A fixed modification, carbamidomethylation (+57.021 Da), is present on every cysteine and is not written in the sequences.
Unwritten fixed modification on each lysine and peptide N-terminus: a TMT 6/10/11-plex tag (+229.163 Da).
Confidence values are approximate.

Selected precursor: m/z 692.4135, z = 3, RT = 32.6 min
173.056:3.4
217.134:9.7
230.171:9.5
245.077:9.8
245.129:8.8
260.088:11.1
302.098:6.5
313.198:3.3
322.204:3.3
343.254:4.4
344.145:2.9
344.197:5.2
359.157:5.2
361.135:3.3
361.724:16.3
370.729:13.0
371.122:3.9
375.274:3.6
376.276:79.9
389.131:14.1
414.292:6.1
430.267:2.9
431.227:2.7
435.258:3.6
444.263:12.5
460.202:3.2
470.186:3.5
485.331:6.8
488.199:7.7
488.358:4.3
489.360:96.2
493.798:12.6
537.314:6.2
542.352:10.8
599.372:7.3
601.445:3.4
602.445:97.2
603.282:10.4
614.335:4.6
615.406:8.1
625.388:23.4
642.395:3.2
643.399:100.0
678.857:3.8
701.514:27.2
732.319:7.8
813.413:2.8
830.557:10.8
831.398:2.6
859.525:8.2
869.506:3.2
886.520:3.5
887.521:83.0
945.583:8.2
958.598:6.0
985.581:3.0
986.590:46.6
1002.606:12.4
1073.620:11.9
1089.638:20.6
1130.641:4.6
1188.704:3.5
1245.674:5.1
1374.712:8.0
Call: LAAGTPFVSGDEVLIK
Assignment confidence: almost certain, 99%
Backbone bonds with an ion: 14 of 15 | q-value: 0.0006 | Cleavage: one end was not made by the enzyme | Residues the ladder does not order: P6-F7
Fragment matches: int GD = 173.056 | int PF-CO = 217.134 | tag ion = 230.171 | int DE = 245.077 | int PF = 245.129 | int SGD = 260.088 | int GDE = 302.098 | b1+ = 343.254 | int DEV = 344.145 | int PFV = 344.197 | int VSGD = 359.157 | y1+ = 376.276 | int SGDE = 389.131 | b2+ = 414.292 | int PFVS = 431.227 | b3+ = 485.331 | y2+ = 489.360 | b4+ = 542.352 | y3+ = 602.445 | int PFVSGD = 603.282 | a5+ = 615.406 | b5-H2O+ = 625.388 | b5+ = 643.399 | y4+ = 701.514 | y5+ = 830.557 | a7+ = 859.525 | b7-H2O+ = 869.506 | b7+ = 887.521 | y6+ = 945.583 | a8+ = 958.598 | y7-NH3+ = 985.581 | b8+ = 986.590 | y7+ = 1002.606 | b9+ = 1073.620 | y8+ = 1089.638 | b10+ = 1130.641 | y9+ = 1188.704 | b11+ = 1245.674 | b12+ = 1374.712

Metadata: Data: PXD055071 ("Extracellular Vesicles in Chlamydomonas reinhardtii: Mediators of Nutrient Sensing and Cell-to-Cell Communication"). The sample was prepared from Chlamydomonas reinhardtii. Conditions of this sample: material: extracellular vesicles from culture medium. The peptides result from digestion with trypsin. Instrument: Orbitrap Fusion, HCD.